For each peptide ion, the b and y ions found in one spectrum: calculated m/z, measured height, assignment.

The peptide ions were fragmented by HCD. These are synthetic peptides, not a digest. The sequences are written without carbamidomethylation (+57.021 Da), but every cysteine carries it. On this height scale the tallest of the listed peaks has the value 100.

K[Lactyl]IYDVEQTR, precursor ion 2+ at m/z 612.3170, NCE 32
910.43:100% [y7] 632.34:24% [y5] 747.36:24% [y6] 314.21:19% [b2] 175.12:17% [y1]
1023.51:17% [y8] 533.27:10% [y4] 404.23:6% [y3] 276.17:3% [y2] 477.27:3% [b3]
592.30:2% [b4] 691.37:1% [b5] 455.72:1% [y7++] 346.19:1% [b5++] 316.67:1% [y5++]
374.19:1% [y6++] 267.14:1% [y4++]

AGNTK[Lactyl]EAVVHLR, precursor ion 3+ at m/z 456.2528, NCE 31
175.12:100% [y1] 288.20:80% [y2] 524.33:32% [y4] 425.26:30% [y3] 694.44:26% [y6]
823.48:25% [y7] 129.07:25% [b2] 623.40:20% [y5] 512.30:20% [y8++] 213.13:17% [y3++]
262.67:16% [y4++] 312.20:15% [y5++] 648.36:12% [y11++] 412.24:10% [y7++] 347.72:7% [y6++]
243.11:5% [b3] 344.16:4% [b4] 562.82:4% [y9++] 544.27:3% [b5] 744.35:3% [b7]
272.64:3% [b5++] 673.32:3% [b6] 843.42:1% [b8] 1023.59:1% [y8]

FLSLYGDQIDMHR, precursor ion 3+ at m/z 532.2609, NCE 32
175.12:100% [y1] 558.25:46% [y4] 971.44:37% [y8] 261.16:23% [b2] 443.22:22% [y3]
312.18:22% [y2] 567.75:22% [y9++] 914.41:18% [y7] 1134.50:17% [y9] 348.19:15% [b3]
486.22:15% [y8++] 671.33:15% [y5] 624.30:12% [y10++] 799.39:11% [y6] 400.20:3% [y6++]
1247.58:3% [y10] 710.83:2% [b12++] 222.11:1% [y3++]

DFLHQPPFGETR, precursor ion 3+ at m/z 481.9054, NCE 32
641.30:100% [b5] 276.17:98% [y2] 462.23:89% [y4] 609.30:75% [y5] 706.35:52% [y6]
353.68:32% [y6++] 418.21:26% [b7++] 803.40:24% [y7] 931.46:23% [y8] 369.68:22% [b6++]
263.10:20% [b2] 513.25:20% [b4] 738.36:19% [b6] 402.21:18% [y7++] 534.76:13% [y9++]
591.31:11% [y10++] 321.16:9% [b5++] 405.21:8% [y3] 835.41:7% [b7] 305.15:5% [y5++]